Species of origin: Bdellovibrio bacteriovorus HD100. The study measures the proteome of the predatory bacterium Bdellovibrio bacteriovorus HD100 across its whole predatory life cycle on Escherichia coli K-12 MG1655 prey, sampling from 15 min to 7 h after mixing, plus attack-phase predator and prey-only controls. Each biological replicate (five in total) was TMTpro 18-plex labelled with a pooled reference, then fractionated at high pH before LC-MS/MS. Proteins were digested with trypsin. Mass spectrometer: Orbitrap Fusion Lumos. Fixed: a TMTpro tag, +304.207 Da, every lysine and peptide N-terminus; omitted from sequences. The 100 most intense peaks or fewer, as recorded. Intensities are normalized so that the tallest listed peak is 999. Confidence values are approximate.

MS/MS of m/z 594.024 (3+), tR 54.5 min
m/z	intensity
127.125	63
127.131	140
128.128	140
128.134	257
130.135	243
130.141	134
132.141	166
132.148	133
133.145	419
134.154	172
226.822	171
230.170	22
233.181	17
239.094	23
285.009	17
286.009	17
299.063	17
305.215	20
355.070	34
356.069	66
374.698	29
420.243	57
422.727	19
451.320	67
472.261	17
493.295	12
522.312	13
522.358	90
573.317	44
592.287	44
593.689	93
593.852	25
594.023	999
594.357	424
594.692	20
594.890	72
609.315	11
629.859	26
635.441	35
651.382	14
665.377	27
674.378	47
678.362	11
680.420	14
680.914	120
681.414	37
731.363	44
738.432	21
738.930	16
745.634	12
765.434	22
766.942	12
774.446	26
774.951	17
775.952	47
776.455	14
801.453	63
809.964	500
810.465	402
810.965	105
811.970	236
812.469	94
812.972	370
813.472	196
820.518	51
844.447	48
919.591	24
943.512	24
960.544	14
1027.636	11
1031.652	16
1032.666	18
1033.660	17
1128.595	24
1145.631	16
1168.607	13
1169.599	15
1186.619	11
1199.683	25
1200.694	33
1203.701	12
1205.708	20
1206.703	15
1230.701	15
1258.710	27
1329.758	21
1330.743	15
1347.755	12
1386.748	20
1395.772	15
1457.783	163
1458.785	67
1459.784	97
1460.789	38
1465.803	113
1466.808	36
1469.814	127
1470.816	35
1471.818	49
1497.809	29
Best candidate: DGDRLVGQIAK
Match probability: 99%
Close rivals: nothing close
Modifications: only the fixed ones
Elemental formula: C65[13C]14H136N18[15N]4O23
Calculated monoisotopic mass: 1779.0500 Da
Matched intensity: 53%
From protein: Chaperone protein DnaK (dnaK, Q6MNF8)
Protein positions: 45-55
Species: Bdellovibrio bacteriovorus
Neutral mass: 1779.050 Da
Stretches of unproven order: G2-D3, G7-Q8
Fragment ions: 127.125 reporter ion; 127.131 reporter ion; 128.128 reporter ion; 128.134 reporter ion; 130.135 reporter ion; 130.141 reporter ion; 132.141 reporter ion; 132.148 reporter ion; 133.145 reporter ion; 134.154 reporter ion; 305.215 intact tag; 374.698 b_4^2+; 420.243 b_1; 422.727 b_5-17^2+; 451.320 y_1; 472.261 b_6-17^2+; 522.358 y_2; 573.317 b_8^2+; 592.287 b_3; 594.023 parent^3+; 594.357 parent^3+ iso1; 594.692 parent^3+ iso2; 629.859 b_9^2+; 635.441 y_3; 665.377 b_10^2+; 680.914 y_10^2+; 681.414 y_10^2+ iso1; 731.363 b_4-17; 820.518 y_5; 844.447 b_5-17; 919.591 y_6; 943.512 b_6-17; 960.544 b_6; 1032.666 y_7; 1033.660 y_7 iso1; 1128.595 b_8-17; 1145.631 b_8; 1258.710 b_9; 1329.758 b_10